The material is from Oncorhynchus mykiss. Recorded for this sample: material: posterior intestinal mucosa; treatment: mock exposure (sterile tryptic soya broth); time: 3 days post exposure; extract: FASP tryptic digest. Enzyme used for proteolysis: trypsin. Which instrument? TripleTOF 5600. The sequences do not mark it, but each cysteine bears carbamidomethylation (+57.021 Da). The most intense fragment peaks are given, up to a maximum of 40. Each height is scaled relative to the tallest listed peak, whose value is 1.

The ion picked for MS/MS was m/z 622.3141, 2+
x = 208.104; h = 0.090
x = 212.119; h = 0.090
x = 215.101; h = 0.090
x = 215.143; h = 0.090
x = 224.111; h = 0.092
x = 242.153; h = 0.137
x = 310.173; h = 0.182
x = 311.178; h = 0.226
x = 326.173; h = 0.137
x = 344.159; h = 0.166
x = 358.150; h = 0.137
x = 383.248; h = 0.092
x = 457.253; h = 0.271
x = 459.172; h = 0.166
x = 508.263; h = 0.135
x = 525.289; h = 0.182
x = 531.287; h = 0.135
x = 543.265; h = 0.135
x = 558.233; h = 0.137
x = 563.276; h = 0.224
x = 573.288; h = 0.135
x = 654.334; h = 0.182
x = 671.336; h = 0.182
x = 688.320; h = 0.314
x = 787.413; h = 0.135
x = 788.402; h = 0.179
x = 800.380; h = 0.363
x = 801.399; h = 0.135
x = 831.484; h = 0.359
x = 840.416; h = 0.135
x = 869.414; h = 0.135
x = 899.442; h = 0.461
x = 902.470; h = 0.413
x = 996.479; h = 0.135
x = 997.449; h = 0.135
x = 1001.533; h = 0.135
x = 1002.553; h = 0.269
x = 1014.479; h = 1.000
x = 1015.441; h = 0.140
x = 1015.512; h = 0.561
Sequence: TKDVEDVFYK - 99%
PTMs: none
Chemical formula: C57H86N12O19
Error: +0.3 ppm
Explained intensity: 43%
Stretches of unproven order: T1-K2, Y9-K10
Matched peaks:
| m/z | ion |
|---|---|
| 215.10 | DV internal |
| 310.17 | y2 |
| 457.25 | y3 |
| 459.17 | DVED internal |
| 563.28 | y9-NH3²⁺ |
| 573.29 | b5 |
| 671.34 | y5 |
| 688.32 | b6 |
| 800.38 | y6 |
| 899.44 | y7 |
| 996.48 | y8-H2O |
| 997.45 | y8-NH3 |
| 1014.48 | y8 |